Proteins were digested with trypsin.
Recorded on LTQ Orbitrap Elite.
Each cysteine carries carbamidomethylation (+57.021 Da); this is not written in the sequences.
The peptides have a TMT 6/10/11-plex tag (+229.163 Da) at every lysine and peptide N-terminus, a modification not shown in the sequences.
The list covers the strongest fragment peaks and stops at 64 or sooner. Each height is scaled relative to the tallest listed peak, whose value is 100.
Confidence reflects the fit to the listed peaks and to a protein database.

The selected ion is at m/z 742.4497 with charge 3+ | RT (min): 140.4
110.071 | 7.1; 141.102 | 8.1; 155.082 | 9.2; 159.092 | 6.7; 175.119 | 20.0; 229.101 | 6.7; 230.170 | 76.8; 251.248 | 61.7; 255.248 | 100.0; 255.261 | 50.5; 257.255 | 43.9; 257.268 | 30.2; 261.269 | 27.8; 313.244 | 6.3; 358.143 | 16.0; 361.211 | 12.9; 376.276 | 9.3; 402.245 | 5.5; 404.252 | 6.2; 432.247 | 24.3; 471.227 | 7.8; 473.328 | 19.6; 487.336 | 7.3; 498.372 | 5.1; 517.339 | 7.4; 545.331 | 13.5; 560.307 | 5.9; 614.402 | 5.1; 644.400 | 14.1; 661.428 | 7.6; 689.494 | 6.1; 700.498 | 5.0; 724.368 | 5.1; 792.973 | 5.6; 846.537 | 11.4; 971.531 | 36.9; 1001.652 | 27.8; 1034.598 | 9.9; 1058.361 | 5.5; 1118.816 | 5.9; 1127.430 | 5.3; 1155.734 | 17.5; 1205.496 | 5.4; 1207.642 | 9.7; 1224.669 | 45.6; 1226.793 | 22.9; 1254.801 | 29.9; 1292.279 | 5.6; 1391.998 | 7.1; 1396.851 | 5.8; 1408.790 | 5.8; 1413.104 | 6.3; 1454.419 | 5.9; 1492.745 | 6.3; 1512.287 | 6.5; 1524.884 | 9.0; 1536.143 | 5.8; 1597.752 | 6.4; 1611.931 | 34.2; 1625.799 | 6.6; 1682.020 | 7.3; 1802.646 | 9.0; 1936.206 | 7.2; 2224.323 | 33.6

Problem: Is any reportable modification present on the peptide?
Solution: No, none.

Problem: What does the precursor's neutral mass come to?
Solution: Evaluating 3 × (m/z − 1.00728) gives 2224.327 Da.

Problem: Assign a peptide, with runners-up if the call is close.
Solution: MAIVKPGVPMEIVLNR, firm

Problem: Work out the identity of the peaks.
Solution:
y1 175.119
whole tag 230.170
internal-PME 358.143
b1 361.211
y3 402.245
a2 404.252
b2 432.247
internal-PMEI 471.227
a3 517.339
b3 545.331
y5 614.402
b4 644.400
y8 971.531
b5 1001.652
b7 1155.734
y11-NH3 1207.642
y11 1224.669
b8 1254.801
b11 1611.931

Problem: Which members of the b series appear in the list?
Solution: b1, b2, b3, b4, b5, b7, b8 and b11.

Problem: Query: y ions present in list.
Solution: y1, y3, y5, y8 and y11.

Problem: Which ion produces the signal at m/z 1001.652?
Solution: For m/z 1001.652, the assignment is b5: the first 5 residues (MAIVK), charge 1+.